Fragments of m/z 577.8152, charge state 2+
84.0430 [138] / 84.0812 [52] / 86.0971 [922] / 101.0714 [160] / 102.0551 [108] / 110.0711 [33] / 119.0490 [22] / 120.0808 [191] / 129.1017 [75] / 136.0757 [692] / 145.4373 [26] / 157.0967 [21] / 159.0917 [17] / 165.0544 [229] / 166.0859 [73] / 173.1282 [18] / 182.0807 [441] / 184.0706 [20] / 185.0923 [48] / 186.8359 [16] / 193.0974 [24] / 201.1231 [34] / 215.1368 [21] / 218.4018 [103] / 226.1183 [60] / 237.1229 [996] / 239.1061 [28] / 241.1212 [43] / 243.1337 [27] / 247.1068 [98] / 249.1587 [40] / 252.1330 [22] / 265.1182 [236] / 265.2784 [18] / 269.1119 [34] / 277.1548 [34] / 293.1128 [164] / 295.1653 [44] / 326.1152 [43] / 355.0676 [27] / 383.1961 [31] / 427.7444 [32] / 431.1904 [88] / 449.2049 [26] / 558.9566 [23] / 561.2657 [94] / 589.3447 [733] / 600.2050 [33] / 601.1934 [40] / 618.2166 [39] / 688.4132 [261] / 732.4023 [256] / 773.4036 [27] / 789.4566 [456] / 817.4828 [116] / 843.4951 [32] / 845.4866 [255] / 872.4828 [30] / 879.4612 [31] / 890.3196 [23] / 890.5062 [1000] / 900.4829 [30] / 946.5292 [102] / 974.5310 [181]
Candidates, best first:
- TYTTVPRVAF, 99%
Mods: none | Formula: C54H83N13O15 | Error: +2.3 ppm | Bonds covered: 6 of 9 | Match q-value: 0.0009 | Source protein: C1q-related factor (C1QL1, O75973) | Position in protein: 123-132 | Neutral mass: 1153.616 Da
Matched peaks: {"y1": 166.0859, "y2": 237.1229, "y5": 589.3447, "y6": 688.4132, "y7": 789.4566, "y8": 890.5062, "b2": 265.1182, "b2-H2O": 247.1068, "b4-H2O": 449.2049, "TV-CO internal": 173.1282, "TV internal": 201.1231, "imm. F": 120.0808, "imm. Y": 136.0757}

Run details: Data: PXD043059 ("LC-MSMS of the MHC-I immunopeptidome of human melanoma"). Species of origin: Homo sapiens. The spectra come from peptides that were not subjected to protease digestion. The mass spectrometer used for acquisition was orbitrap.